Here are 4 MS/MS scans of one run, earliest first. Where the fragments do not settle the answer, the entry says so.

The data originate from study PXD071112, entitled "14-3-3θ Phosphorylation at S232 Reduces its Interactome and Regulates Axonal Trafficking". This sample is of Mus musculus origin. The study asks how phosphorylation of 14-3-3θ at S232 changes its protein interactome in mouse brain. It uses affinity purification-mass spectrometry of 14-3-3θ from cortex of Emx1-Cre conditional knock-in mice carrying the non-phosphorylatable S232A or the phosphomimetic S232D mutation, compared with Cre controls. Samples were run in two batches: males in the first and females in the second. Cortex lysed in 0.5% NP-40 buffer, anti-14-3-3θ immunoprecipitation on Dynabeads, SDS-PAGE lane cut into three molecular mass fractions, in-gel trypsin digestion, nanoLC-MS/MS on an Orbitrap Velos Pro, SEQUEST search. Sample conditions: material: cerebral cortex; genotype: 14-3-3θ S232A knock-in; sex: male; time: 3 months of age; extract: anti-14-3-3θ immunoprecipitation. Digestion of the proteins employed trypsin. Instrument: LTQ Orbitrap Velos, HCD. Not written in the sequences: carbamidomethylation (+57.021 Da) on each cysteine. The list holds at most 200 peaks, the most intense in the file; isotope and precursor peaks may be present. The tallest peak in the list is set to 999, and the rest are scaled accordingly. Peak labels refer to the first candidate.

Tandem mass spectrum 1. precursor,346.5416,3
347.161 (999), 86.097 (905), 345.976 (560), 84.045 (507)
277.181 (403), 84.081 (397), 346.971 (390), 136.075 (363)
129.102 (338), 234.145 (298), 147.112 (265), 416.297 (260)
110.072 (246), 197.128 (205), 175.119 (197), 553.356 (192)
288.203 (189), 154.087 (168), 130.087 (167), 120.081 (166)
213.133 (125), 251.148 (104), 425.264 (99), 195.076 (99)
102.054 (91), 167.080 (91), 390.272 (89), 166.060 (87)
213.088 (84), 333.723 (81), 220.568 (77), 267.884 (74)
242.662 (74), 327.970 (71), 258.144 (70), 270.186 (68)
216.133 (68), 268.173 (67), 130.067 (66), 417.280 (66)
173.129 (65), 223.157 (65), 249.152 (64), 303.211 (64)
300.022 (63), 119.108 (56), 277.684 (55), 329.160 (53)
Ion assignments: 147.11 -> y1 +K, 303.21 -> y2 +R, 416.30 -> y3 +L, 553.36 -> y4 +H, 277.18 -> y4^2, 333.72 -> y5^2 +L, 129.10 -> y1-18, 130.09 -> y1-17, 102.05 -> a1, 84.05 -> imm E-18, 84.08 -> imm K-17, 86.10 -> imm L/I, 110.07 -> imm H, 277.68 -> y4^2 iso1
Sequence: EEILHLRK
Match confidence: 0.99

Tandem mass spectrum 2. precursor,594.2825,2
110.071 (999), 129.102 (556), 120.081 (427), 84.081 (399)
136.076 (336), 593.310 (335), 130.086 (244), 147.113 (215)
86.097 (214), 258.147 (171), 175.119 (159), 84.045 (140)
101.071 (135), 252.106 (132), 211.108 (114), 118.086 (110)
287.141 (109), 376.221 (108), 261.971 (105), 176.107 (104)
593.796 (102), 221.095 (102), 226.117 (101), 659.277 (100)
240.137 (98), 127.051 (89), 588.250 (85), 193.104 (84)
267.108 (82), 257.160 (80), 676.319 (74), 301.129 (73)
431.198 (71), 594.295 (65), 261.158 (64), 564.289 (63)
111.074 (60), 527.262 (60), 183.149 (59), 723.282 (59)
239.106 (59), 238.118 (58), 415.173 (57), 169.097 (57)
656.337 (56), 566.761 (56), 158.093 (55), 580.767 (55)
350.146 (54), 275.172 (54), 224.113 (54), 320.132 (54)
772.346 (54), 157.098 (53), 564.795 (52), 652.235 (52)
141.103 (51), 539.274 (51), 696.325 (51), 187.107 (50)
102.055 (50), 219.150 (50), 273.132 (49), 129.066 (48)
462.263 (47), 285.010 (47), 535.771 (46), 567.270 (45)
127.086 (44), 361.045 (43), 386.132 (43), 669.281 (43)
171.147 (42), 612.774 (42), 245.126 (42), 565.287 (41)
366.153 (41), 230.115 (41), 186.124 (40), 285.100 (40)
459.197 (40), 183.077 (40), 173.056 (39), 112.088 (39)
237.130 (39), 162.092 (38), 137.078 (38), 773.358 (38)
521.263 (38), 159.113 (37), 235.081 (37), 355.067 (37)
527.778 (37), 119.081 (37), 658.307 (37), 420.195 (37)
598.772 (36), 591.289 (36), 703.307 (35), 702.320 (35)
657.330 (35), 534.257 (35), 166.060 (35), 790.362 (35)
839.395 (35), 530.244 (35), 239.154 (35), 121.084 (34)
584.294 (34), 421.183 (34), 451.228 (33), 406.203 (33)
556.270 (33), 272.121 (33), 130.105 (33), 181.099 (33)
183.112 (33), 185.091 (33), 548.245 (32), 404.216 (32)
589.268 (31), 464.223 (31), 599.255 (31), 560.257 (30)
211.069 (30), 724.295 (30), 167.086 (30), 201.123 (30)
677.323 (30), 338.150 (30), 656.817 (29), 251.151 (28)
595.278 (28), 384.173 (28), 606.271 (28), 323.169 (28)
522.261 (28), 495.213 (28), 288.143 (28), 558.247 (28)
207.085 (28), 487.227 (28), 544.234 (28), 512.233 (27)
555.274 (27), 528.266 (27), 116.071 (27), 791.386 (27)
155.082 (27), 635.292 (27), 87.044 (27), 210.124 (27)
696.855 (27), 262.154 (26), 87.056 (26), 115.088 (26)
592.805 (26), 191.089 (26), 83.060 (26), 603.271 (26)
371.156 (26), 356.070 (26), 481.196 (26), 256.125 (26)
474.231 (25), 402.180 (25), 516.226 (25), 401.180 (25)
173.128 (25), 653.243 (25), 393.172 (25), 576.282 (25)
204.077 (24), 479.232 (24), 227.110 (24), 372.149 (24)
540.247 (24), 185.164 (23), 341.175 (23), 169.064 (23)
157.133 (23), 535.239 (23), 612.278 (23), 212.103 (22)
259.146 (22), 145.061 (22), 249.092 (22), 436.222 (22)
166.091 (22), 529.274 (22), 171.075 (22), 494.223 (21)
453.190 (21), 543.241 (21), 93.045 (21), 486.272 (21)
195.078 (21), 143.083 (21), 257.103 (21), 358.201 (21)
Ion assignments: none made
Sequence: unknown

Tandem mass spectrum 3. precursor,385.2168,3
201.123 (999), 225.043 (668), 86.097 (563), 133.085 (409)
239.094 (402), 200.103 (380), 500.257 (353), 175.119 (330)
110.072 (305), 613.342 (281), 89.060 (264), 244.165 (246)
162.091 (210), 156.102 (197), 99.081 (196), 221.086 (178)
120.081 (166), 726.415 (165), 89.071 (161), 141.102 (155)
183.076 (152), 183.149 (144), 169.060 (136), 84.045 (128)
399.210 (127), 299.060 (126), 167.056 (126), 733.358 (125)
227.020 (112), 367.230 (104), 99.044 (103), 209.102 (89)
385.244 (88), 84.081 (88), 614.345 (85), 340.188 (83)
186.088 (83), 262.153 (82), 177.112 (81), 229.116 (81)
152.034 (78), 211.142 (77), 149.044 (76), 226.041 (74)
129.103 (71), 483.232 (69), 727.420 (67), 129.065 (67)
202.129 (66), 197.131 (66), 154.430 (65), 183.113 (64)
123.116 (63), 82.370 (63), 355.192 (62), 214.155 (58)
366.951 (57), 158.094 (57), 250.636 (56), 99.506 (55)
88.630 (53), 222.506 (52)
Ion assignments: 175.12 -> y1 +R, 262.15 -> y2 +S, 399.21 -> y3 +H, 500.26 -> y4 +T, 250.64 -> y4^2, 613.34 -> y5 +L, 726.42 -> y6 +L, 229.12 -> b2 +DI, 158.09 -> y1-17, 483.23 -> y4-17, 201.12 -> a2, 84.05 -> imm Q-17, 86.10 -> imm L/I, 110.07 -> imm H, 202.13 -> a2 iso1, 614.35 -> y5 iso1, 727.42 -> y6 iso1
Sequence: DIAQLLTHSR
Match confidence: 0.95

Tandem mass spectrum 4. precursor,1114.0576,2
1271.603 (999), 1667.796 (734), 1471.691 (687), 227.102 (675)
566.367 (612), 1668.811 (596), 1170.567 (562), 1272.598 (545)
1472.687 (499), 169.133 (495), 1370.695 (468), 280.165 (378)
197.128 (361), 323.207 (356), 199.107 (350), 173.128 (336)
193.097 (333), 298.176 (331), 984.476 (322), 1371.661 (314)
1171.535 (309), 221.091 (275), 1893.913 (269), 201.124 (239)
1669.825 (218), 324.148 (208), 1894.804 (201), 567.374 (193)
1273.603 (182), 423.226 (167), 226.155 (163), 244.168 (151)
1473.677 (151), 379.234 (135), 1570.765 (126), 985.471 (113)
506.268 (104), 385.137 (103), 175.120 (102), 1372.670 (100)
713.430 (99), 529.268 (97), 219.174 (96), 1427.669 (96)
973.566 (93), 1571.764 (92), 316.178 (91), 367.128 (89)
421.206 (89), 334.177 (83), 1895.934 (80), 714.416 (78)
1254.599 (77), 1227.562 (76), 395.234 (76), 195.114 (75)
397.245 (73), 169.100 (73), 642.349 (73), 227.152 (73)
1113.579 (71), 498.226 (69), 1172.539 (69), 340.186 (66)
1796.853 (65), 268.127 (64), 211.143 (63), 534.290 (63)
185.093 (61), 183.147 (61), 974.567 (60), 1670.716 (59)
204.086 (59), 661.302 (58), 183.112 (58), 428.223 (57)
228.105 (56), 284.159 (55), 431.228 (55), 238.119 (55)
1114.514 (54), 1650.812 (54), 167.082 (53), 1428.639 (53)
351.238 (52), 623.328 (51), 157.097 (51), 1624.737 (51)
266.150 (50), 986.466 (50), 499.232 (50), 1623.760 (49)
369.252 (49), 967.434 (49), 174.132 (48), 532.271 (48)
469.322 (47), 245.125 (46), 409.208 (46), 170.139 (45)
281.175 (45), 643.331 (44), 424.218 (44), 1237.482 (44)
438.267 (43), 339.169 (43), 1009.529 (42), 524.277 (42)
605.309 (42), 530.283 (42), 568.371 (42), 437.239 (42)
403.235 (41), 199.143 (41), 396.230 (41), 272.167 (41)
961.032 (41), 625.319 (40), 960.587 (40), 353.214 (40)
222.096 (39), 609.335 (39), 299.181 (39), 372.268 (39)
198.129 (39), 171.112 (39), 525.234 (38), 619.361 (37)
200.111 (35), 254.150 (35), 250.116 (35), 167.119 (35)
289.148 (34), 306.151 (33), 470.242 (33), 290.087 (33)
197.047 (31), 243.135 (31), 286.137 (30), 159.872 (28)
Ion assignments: none made
Sequence: none found